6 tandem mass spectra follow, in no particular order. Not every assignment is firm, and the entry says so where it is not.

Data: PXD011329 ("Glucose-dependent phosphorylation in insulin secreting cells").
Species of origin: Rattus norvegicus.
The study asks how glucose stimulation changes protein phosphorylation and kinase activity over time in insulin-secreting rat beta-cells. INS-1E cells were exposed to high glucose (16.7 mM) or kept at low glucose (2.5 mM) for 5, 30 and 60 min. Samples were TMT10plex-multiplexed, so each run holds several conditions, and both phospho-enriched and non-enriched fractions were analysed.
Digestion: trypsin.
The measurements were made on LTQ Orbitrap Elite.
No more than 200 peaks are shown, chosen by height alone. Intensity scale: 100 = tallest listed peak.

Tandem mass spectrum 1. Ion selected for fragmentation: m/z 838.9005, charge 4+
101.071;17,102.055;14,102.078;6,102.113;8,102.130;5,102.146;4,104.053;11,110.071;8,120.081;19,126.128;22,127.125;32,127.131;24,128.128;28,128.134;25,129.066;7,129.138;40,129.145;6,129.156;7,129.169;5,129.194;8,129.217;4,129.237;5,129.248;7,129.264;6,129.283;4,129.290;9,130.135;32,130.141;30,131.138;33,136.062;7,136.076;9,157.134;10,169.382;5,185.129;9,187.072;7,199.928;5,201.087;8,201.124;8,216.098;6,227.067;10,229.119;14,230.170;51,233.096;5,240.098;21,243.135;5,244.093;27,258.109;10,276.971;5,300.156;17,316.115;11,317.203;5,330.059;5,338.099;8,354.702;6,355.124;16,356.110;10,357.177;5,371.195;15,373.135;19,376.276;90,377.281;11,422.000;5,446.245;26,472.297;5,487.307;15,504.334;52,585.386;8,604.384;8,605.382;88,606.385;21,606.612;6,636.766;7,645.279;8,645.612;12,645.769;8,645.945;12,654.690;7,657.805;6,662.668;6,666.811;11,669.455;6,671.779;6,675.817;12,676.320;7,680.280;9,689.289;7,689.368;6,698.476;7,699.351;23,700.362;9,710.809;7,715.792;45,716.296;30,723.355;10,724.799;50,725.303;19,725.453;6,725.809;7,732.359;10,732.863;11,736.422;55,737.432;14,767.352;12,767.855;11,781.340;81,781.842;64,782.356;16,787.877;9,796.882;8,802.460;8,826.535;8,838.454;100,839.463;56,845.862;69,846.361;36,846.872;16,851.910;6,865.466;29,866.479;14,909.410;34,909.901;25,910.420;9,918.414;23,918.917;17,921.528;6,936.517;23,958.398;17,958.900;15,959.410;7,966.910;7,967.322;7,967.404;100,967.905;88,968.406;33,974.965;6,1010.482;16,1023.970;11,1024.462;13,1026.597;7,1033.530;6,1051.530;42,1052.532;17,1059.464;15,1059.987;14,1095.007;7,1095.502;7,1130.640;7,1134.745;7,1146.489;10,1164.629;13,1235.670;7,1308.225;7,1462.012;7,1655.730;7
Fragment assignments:
y1: 376.276
y2: 504.334
y3: 605.382
y4: 736.422
y5: 865.466
y7: 1051.530
b1: 317.203
b2: 446.245
b10^2: 645.769
b12^2: 724.799
b13^2: 781.340
b14^2: 845.862
b16^2: 967.404
b18^2: 1059.464
y2-NH3: 487.307
b5-H3PO4: 699.351
b11-H2O^2: 680.280
b12-H2O^2: 715.792
b13-H3PO4^2: 732.359
b16-H3PO4^2: 918.414
b16-H2O^2: 958.398
b17-H3PO4^2: 974.965
b18-H3PO4^2: 1010.482
AI-CO internal: 157.134
AI internal: 185.129
DA internal: 187.072
AE internal: 201.087
DL-CO internal: 201.124
QD-CO internal: 216.098
DL internal: 229.119
MT internal: 233.096
EQ-H2O internal: 240.098
IE internal: 243.135
QD internal: 244.093
EQ internal: 258.109
DLA internal: 300.156
DAE internal: 316.115
EQD-H2O internal: 355.124
QDL internal: 357.177
IEQ internal: 371.195
EQD internal: 373.135
Imm-Q: 101.071
Imm-E: 102.055
Imm-M: 104.053
Imm-H: 110.071
whole tag: 230.170
tag reporter: 126.128
tag reporter: 127.125
tag reporter: 127.131
tag reporter: 128.128
tag reporter: 128.134
tag reporter: 129.138
tag reporter: 129.145
tag reporter: 130.135
tag reporter: 130.141
tag reporter: 131.138
y1+i: 377.281
y3+i: 606.385
b12-H2O^2+i: 716.296
b12^2+i: 725.303
b12^2+2i: 725.809
b13-H3PO4^2+i: 732.863
y4+i: 737.432
b13^2+i: 781.842
b14^2+i: 846.361
b16-H3PO4^2+i: 918.917
b16-H2O^2+i: 958.900
b16^2+i: 967.905
b16^2+2i: 968.406
y7+i: 1052.532
Proposed sequence: [TMT6plex]-SEPSS[Phospho]PDHGSSAIEQDLAALDAEMTQK[TMT6plex]
Certainty: 0.65
Alternatives: [TMT6plex]-SEPS[Phospho]SPDHGSSAIEQDLAALDAEMTQK[TMT6plex], probability 0.30
These differ only in where the modification sits.
From protein: 1-phosphatidylinositol 4,5-bisphosphate phosphodiesterase beta-1 (Plcb1, P10687)
Measured neutral mass: 3351.573 Da

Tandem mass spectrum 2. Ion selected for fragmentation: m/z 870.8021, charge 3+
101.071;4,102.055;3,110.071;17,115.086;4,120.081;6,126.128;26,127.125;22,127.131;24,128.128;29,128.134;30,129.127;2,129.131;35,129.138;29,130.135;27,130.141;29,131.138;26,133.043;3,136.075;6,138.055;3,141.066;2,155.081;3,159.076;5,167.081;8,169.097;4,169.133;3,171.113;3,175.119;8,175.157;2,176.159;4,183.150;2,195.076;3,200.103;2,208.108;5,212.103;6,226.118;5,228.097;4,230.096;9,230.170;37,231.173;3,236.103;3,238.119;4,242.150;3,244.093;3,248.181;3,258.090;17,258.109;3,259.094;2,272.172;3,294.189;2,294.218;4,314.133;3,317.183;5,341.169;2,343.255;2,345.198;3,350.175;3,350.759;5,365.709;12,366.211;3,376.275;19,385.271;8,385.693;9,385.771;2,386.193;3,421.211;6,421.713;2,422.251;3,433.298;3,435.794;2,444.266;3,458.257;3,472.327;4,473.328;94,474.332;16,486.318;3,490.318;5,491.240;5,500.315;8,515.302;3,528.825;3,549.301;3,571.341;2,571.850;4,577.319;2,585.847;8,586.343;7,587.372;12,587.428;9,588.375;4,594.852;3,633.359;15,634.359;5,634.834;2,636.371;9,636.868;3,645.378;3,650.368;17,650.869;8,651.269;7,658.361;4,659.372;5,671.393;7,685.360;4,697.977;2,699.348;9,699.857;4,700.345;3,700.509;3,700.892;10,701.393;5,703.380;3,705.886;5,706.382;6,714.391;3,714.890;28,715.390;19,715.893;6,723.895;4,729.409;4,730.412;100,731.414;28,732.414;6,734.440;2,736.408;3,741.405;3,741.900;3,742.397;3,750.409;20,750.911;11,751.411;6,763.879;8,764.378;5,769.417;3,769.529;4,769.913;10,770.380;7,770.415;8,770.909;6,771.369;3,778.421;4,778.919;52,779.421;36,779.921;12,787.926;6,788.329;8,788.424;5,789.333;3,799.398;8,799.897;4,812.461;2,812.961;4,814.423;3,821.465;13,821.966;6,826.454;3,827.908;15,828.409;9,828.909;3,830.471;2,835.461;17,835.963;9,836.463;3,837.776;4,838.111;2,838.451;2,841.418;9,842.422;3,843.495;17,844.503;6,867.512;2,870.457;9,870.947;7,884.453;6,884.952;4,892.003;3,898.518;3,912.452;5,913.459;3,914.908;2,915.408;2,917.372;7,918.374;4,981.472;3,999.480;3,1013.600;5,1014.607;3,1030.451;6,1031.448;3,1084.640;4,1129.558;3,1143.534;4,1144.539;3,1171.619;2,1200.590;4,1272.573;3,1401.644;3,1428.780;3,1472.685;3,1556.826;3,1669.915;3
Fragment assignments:
y1: 376.275
y2: 473.328
y3: 633.359
y3^2: 317.183
y4: 730.412
y4^2: 365.709
y5: 843.495
y5^2: 422.251
y7: 1013.600
y8: 1084.640
b1: 587.428
b1^2: 294.218
b2: 700.509
b2^2: 350.759
b3: 867.512
b5^2: 549.301
b7^2: 634.834
b9^2: 763.879
b10^2: 799.398
b11^2: 827.908
b12^2: 884.453
b3-H3PO4: 769.529
b3-H3PO4^2: 385.271
b4-H3PO4^2: 435.794
b5-H3PO4^2: 500.315
b6-H3PO4^2: 528.825
b7-H3PO4^2: 585.847
b8-H3PO4^2: 650.368
b9-H3PO4: 1428.780
b9-H3PO4^2: 714.890
b10-H3PO4^2: 750.409
b11-H3PO4: 1556.826
b11-H3PO4^2: 778.919
b12-H3PO4: 1669.915
b12-H3PO4^2: 835.461
b13-H3PO4^2: 892.003
GL internal: 171.113
PC[Carbamidomethyl]-CO internal: 230.096
AGL internal: 242.150
NE internal: 244.093
PC[Carbamidomethyl] internal: 258.090
EAG internal: 258.109
EE internal: 259.094
Imm-E: 102.055
Imm-C(cam): 133.043
whole tag: 230.170
tag reporter: 126.128
tag reporter: 127.125
tag reporter: 127.131
tag reporter: 128.128
tag reporter: 128.134
tag reporter: 129.127
tag reporter: 129.131
tag reporter: 129.138
tag reporter: 130.135
tag reporter: 130.141
tag reporter: 131.138
whole tag+i: 231.173
y4^2+i: 366.211
b3-H3PO4^2+i: 385.771
y2+i: 474.332
y3+i: 634.359
b8-H3PO4^2+i: 650.869
b9-H3PO4^2+i: 715.390
b9-H3PO4^2+2i: 715.893
y4+i: 731.414
y4+2i: 732.414
b10-H3PO4^2+i: 750.911
b10-H3PO4^2+2i: 751.411
b9^2+i: 764.378
b11-H3PO4^2+i: 779.421
b11-H3PO4^2+2i: 779.921
b10^2+i: 799.897
b11^2+i: 828.409
b11^2+2i: 828.909
b12-H3PO4^2+i: 835.963
b12-H3PO4^2+2i: 836.463
y5+i: 844.503
b12^2+i: 884.952
y7+i: 1014.607
Proposed sequence: [TMT6plex]-K[TMT6plex]IS[Phospho]TEGNEEAGLLPC[Carbamidomethyl]PK[TMT6plex]
Certainty: 0.95
From protein: Centrosomal protein of 97 kDa (Cep97, D4AC95)
Measured neutral mass: 2609.384 Da
Residues the ladder does not order: T4-E5, G6-N7

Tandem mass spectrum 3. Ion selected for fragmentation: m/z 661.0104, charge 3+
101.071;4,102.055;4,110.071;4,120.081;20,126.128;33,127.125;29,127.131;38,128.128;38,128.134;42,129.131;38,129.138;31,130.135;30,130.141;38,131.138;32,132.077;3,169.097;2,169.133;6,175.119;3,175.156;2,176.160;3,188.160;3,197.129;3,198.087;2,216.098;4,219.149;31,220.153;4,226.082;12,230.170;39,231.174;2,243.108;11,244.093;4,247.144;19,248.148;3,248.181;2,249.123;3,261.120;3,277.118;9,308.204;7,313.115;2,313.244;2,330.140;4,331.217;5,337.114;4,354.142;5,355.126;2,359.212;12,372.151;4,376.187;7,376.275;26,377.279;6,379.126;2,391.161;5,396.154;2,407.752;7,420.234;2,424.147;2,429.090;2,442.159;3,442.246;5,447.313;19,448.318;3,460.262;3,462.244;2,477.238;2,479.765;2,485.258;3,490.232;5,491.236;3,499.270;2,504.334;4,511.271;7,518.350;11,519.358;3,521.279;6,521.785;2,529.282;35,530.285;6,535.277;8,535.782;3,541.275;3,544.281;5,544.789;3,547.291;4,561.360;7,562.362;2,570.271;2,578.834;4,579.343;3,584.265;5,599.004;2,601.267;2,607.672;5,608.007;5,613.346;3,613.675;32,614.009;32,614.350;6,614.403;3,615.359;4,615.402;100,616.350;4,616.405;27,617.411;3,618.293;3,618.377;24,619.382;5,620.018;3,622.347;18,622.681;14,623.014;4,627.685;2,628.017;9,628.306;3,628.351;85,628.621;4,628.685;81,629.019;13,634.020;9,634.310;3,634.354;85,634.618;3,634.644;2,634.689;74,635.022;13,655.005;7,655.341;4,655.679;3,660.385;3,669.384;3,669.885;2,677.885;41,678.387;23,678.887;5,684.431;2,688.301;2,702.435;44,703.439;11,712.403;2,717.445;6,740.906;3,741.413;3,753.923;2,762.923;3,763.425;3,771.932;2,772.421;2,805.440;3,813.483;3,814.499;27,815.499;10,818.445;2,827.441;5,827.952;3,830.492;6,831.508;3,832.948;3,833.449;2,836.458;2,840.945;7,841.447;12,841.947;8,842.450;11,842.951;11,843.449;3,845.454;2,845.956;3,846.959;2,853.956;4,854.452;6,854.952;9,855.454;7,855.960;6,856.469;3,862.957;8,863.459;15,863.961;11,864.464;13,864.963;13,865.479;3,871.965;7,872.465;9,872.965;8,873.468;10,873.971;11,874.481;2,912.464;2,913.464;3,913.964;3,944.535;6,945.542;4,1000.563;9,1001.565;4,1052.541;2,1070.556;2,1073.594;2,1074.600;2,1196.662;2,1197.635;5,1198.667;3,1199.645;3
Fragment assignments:
y1: 376.275
y2: 504.334
y3: 561.360
y4: 618.377
y5: 717.445
y6: 814.499
y6^2: 407.752
y8: 1000.563
y9^2: 578.834
y11^2: 677.885
b1: 359.212
b2: 460.262
b8^2: 584.265
y13-H3PO4^2: 762.923
b2-H2O: 442.246
b3-H3PO4: 529.282
b8-H3PO4^2: 535.277
a1: 331.217
precursor-H3PO4^3: 628.351
precursor-H2O^3: 655.005
GGQ internal: 243.108
PTRGE internal: 541.275
Imm-Q: 101.071
Imm-E: 102.055
whole tag: 230.170
tag reporter: 126.128
tag reporter: 127.125
tag reporter: 127.131
tag reporter: 128.128
tag reporter: 128.134
tag reporter: 129.131
tag reporter: 129.138
tag reporter: 130.135
tag reporter: 130.141
tag reporter: 131.138
whole tag+i: 231.174
y1+i: 377.279
b3-H3PO4+i: 530.285
b8-H3PO4^2+i: 535.782
y3+i: 562.362
y4+i: 619.382
precursor-H3PO4^3+i: 628.685
precursor-H3PO4^3+2i: 629.019
precursor-H2O^3+i: 655.341
precursor-H2O^3+2i: 655.679
y11^2+i: 678.387
y11^2+2i: 678.887
y13-H3PO4^2+i: 763.425
y6+i: 815.499
y8+i: 1001.565
Proposed sequence: [TMT6plex]-ETS[Phospho]PTRGEPVGGQK[TMT6plex]
Certainty: 0.95
Measured neutral mass: 1980.009 Da
Residues the ladder does not order: P4-T5, G7-E8

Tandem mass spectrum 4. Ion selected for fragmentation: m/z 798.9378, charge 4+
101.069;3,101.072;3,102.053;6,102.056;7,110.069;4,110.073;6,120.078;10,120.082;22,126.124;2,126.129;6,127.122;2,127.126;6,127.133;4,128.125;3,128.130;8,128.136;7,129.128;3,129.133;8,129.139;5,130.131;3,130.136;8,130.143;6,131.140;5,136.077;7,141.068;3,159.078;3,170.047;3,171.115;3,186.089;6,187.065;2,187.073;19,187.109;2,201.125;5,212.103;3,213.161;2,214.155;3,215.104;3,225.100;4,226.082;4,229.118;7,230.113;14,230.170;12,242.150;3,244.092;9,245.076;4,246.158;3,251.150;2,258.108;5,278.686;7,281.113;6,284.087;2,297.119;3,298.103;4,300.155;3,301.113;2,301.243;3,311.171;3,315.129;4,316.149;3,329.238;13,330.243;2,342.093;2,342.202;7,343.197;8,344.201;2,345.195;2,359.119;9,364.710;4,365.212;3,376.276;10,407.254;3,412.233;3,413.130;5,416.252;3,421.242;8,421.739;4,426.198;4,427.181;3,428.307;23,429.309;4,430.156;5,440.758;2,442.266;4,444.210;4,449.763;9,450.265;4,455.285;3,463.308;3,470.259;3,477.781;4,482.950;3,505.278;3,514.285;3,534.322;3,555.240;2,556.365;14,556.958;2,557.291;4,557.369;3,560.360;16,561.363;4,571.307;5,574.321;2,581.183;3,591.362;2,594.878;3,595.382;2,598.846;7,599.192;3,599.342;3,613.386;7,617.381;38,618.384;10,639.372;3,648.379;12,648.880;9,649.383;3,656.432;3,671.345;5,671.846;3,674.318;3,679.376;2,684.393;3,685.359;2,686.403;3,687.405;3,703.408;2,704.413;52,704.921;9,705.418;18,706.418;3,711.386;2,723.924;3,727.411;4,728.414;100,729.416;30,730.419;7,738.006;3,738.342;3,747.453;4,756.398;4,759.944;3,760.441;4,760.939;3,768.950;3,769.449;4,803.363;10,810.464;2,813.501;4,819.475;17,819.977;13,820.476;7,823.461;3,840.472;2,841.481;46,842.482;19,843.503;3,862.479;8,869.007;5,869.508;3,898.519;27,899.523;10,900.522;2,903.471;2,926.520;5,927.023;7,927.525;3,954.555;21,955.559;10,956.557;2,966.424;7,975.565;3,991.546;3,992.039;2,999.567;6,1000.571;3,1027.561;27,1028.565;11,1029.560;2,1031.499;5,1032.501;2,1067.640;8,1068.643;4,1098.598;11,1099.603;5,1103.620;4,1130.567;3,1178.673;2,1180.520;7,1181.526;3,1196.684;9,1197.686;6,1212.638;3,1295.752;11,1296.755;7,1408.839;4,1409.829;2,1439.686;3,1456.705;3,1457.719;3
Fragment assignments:
y1: 376.276
y2: 463.308
y3: 560.360
y4: 617.381
y5: 704.413
y6^2: 421.242
y7: 954.555
y7^2: 477.781
y8: 1067.640
y8^2: 534.322
y9: 1196.684
y9^2: 598.846
y10: 1295.752
y10^2: 648.379
y11: 1408.839
y12^2: 768.950
y13^2: 819.475
y14^2: 869.007
y15^2: 926.520
b1: 329.238
b2: 428.307
b3: 556.365
b4: 613.386
b5: 728.414
b7: 898.519
b8: 1027.561
b9: 1098.598
b10: 1212.638
b12: 1456.705
y5-H2O: 686.403
y6-H2O: 823.461
y6-H2O^2: 412.233
y9-H2O: 1178.673
y10-H2O^2: 639.372
y12-H2O^2: 759.944
y12-NH3^2: 760.441
y13-H2O^2: 810.464
b5-NH3: 711.386
b12-NH3: 1439.686
a1: 301.243
a8: 999.567
GE-CO internal: 159.078
IG internal: 171.115
QG internal: 186.089
GE internal: 187.073
DV-CO internal: 187.109
VT internal: 201.125
TQ-H2O internal: 212.103
IV internal: 213.161
QI-CO internal: 214.155
DV internal: 215.104
HS internal: 225.100
NE-H2O internal: 226.082
DI internal: 229.118
TQ internal: 230.113
QI internal: 242.150
NE internal: 244.092
ED internal: 245.076
LH internal: 251.150
GEA internal: 258.108
EAN-H2O internal: 297.119
IGE internal: 300.155
QGD internal: 301.113
EAN internal: 315.129
DVT internal: 316.149
IVE internal: 342.202
TQI internal: 343.197
NED internal: 359.119
ANED internal: 430.156
VTQI internal: 442.266
DVTQ internal: 444.210
IVEI internal: 455.285
QIVE internal: 470.259
Imm-Q: 101.072
Imm-E: 102.056
Imm-H: 110.073
whole tag: 230.170
tag reporter: 126.124
tag reporter: 126.129
tag reporter: 127.122
tag reporter: 127.126
tag reporter: 127.133
tag reporter: 128.125
tag reporter: 128.130
tag reporter: 128.136
tag reporter: 129.128
tag reporter: 129.133
tag reporter: 129.139
tag reporter: 130.131
tag reporter: 130.136
tag reporter: 130.143
tag reporter: 131.140
b1+i: 330.243
TQI internal+i: 344.201
b2+i: 429.309
b3+i: 557.369
y3+i: 561.363
y9^2+i: 599.342
y4+i: 618.384
y10^2+i: 648.880
y10^2+2i: 649.383
y5+i: 705.418
y5+2i: 706.418
b5+i: 729.416
b5+2i: 730.419
y12-NH3^2+i: 760.939
y12^2+i: 769.449
y13^2+i: 819.977
y13^2+2i: 820.476
y14^2+i: 869.508
b7+i: 899.523
b7+2i: 900.522
y15^2+i: 927.023
y15^2+2i: 927.525
y7+i: 955.559
y7+2i: 956.557
a8+i: 1000.571
b8+i: 1028.565
b8+2i: 1029.560
y8+i: 1068.643
b9+i: 1099.603
y9+i: 1197.686
y10+i: 1296.755
b12+i: 1457.719
Proposed sequence: [TMT6plex]-VVQGDIGEANEDVTQIVEILHSGPSK[TMT6plex]
Certainty: 0.99
From protein: ATP-dependent RNA helicase DDX42 (Ddx42, A0A8I5ZLP6)
Measured neutral mass: 3191.722 Da
Residues the ladder does not order: I6-G7

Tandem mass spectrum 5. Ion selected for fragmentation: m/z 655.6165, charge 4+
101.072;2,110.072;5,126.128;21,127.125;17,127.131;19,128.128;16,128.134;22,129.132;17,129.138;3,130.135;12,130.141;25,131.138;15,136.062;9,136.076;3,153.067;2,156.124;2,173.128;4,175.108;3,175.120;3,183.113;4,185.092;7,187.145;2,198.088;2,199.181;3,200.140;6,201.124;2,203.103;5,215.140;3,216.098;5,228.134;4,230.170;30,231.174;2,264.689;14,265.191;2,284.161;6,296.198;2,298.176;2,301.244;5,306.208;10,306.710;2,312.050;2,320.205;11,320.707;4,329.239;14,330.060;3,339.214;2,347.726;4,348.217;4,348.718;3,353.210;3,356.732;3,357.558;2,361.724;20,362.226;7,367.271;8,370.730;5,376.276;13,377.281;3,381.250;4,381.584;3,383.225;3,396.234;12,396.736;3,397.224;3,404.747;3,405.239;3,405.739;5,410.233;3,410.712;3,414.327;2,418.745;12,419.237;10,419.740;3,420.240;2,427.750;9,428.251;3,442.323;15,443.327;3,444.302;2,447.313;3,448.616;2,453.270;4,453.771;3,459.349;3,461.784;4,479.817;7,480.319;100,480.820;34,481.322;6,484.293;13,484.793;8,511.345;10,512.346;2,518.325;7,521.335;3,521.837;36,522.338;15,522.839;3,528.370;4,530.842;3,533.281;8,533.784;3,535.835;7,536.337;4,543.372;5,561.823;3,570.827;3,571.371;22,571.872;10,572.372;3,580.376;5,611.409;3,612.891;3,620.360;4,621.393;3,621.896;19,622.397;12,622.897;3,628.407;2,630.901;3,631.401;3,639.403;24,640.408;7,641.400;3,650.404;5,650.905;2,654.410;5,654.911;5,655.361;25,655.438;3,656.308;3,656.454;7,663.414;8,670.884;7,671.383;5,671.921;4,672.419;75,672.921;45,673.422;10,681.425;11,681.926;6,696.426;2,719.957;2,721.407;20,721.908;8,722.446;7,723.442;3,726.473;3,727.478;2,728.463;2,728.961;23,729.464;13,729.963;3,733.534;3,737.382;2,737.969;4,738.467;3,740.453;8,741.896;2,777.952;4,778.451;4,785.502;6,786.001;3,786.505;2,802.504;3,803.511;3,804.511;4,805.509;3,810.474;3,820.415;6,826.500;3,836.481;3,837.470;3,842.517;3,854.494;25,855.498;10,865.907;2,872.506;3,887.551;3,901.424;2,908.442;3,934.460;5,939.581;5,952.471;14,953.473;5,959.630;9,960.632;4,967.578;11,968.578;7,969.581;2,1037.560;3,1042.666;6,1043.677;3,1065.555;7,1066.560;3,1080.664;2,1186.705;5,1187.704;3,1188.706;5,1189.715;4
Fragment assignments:
y1: 376.276
y2: 733.534
y2^2: 367.271
y4: 959.630
y4^2: 480.319
y5^2: 570.827
y6^2: 620.360
y7^2: 670.884
y8^2: 721.407
y9^2: 777.952
b1: 329.239
b2: 442.323
b4: 737.382
b6: 952.471
b7: 1065.555
y5-H3PO4: 1042.666
y5-H3PO4^2: 521.837
y5-H2O^2: 561.823
y6-H3PO4^2: 571.371
y7-H3PO4^2: 621.896
y8-H3PO4^2: 672.419
y9-H3PO4^2: 728.961
y10-H3PO4^2: 785.502
y11-H3PO4^2: 842.517
b3-H3PO4: 511.345
b4-H3PO4: 639.403
b5-H3PO4: 740.453
b5-H2O: 820.415
b6-H3PO4: 854.494
b6-H2O: 934.460
b7-H3PO4: 967.578
b8-H3PO4: 1080.664
a1: 301.244
a2: 414.327
a7: 1037.560
TV-CO internal: 173.128
TT-CO internal: 175.108
TV-H2O internal: 183.113
TT-H2O internal: 185.092
IT-CO internal: 187.145
TN-H2O internal: 198.088
NL-CO internal: 200.140
TV internal: 201.124
TT internal: 203.103
IT internal: 215.140
TN internal: 216.098
NL internal: 228.134
Imm-Q: 101.072
whole tag: 230.170
tag reporter: 126.128
tag reporter: 127.125
tag reporter: 127.131
tag reporter: 128.128
tag reporter: 128.134
tag reporter: 129.132
tag reporter: 129.138
tag reporter: 130.135
tag reporter: 130.141
tag reporter: 131.138
whole tag+i: 231.174
y1+i: 377.281
b2+i: 443.327
y4^2+i: 480.820
y4^2+2i: 481.322
b3-H3PO4+i: 512.346
y5-H3PO4^2+i: 522.338
y5-H3PO4^2+2i: 522.839
y6-H3PO4^2+i: 571.872
y6-H3PO4^2+2i: 572.372
y7-H3PO4^2+i: 622.397
y7-H3PO4^2+2i: 622.897
b4-H3PO4+i: 640.408
y7^2+i: 671.383
y8-H3PO4^2+i: 672.921
y8-H3PO4^2+2i: 673.422
y8^2+i: 721.908
y9-H3PO4^2+i: 729.464
y9-H3PO4^2+2i: 729.963
y9^2+i: 778.451
y10-H3PO4^2+i: 786.001
y10-H3PO4^2+2i: 786.505
b6-H3PO4+i: 855.498
b6+i: 953.473
y4+i: 960.632
b7-H3PO4+i: 968.578
b7-H3PO4+2i: 969.581
y5-H3PO4+i: 1043.677
b7+i: 1066.560
Proposed sequence: [TMT6plex]-VIS[Phospho]QTNLITTVT[Phospho]PEK[TMT6plex]K[TMT6plex]
Certainty: 0.99
Measured neutral mass: 2618.437 Da
Residues the ladder does not order: S3-Q4, T5-N6, P13-E14

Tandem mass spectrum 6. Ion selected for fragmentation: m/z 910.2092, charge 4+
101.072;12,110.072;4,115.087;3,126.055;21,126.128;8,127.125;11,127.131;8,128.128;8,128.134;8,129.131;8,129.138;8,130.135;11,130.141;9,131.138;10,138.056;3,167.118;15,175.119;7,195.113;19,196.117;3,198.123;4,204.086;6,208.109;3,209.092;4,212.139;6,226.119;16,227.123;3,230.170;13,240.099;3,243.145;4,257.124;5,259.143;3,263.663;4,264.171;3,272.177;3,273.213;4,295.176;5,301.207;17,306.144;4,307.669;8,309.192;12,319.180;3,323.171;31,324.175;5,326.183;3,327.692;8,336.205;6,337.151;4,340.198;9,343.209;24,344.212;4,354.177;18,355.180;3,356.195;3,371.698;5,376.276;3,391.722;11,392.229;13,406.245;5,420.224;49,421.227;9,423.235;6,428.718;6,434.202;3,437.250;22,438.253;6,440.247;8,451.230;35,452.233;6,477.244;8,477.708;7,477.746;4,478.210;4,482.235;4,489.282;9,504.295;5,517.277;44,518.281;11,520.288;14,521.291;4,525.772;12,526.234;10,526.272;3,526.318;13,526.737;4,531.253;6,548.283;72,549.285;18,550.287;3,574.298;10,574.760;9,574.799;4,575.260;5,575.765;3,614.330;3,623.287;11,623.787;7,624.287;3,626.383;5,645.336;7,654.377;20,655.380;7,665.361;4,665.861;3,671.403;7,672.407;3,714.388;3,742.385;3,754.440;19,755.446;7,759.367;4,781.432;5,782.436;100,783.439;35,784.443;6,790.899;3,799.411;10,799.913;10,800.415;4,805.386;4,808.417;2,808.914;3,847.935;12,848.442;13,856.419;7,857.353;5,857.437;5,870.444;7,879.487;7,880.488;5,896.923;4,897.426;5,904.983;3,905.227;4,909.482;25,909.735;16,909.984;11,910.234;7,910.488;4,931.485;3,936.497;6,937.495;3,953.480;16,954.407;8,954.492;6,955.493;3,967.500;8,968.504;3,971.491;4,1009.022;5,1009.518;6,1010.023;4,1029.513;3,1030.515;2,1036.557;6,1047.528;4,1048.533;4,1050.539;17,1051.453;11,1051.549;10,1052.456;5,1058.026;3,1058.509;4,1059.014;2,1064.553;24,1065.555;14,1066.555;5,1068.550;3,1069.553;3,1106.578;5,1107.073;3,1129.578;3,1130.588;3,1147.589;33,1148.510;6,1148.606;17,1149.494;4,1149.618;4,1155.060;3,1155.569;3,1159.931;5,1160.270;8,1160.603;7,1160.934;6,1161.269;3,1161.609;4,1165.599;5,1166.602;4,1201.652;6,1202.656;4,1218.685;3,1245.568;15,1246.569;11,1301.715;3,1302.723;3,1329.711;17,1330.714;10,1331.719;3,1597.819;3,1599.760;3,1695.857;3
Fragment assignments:
y1: 175.119
y3: 343.209
y7: 857.353
y8: 954.407
y8^2: 477.708
y9: 1051.453
y9^2: 526.234
y10: 1148.510
y10^2: 574.760
y11: 1245.568
y11^2: 623.287
y16^2: 896.923
y21^2: 1155.060
b1: 301.207
b3: 526.318
b4: 654.377
b5: 782.436
b6: 879.487
b9: 1201.652
b10: 1329.711
y3-NH3: 326.183
y8-H3PO4^2: 428.718
y9-H3PO4: 953.480
y9-H3PO4^2: 477.244
y10-H3PO4: 1050.539
y10-H3PO4^2: 525.772
y11-H3PO4: 1147.589
y11-H3PO4^2: 574.298
y15-H3PO4: 1597.819
y15-H3PO4^2: 799.411
y16-H3PO4^2: 847.935
y19-H3PO4^2: 1009.022
a1: 273.213
a4: 626.383
a5: 754.440
a10: 1301.715
QPP internal: 323.171
PQQ internal: 354.177
QPPP internal: 420.224
QQPP internal: 451.230
PQQQ internal: 482.235
PPPPQ internal: 517.277
PPPQQ internal: 548.283
PPPPQP internal: 614.330
PPPQQP internal: 645.336
Imm-Q: 101.072
whole tag: 230.170
tag reporter: 126.128
tag reporter: 127.125
tag reporter: 127.131
tag reporter: 128.128
tag reporter: 128.134
tag reporter: 129.131
tag reporter: 129.138
tag reporter: 130.135
tag reporter: 130.141
tag reporter: 131.138
QPP internal+i: 324.175
y3+i: 344.212
PQQ internal+i: 355.180
QPPP internal+i: 421.227
QQPP internal+i: 452.233
y9-H3PO4^2+i: 477.746
y8^2+i: 478.210
PPPPQ internal+i: 518.281
y10-H3PO4^2+i: 526.272
y9^2+i: 526.737
PPPQQ internal+i: 549.285
PPPQQ internal+2i: 550.287
y11-H3PO4^2+i: 574.799
y10^2+i: 575.260
y10^2+2i: 575.765
y11^2+i: 623.787
y11^2+2i: 624.287
b4+i: 655.380
a5+i: 755.446
b5+i: 783.439
b5+2i: 784.443
y15-H3PO4^2+i: 799.913
y15-H3PO4^2+2i: 800.415
y16-H3PO4^2+i: 848.442
b6+i: 880.488
y16^2+i: 897.426
y9-H3PO4+i: 954.492
y9-H3PO4+2i: 955.493
y19-H3PO4^2+i: 1009.518
y19-H3PO4^2+2i: 1010.023
y10-H3PO4+i: 1051.549
y9+i: 1052.456
y21^2+i: 1155.569
b9+i: 1202.656
y11+i: 1246.569
a10+i: 1302.723
b10+i: 1330.714
b10+2i: 1331.719
Proposed sequence: [TMT6plex]-APQQQPPPQQPPPPQPPPQQPPPPPSYS[Phospho]PAR
Certainty: 0.85
Alternatives: [TMT6plex]-APQQQPPPQQPPPPQPPPQQPPPPPS[Phospho]YSPAR, probability 0.10
These differ only in where the modification sits.
From protein: Heterogeneous nuclear ribonucleoprotein U-like 1 (Hnrnpul1, D4A962)
Measured neutral mass: 3636.808 Da
Residues the ladder does not order: P2-Q3, P7-Q9, P11-Q15, P16-Q20, P25-S28, P29-A30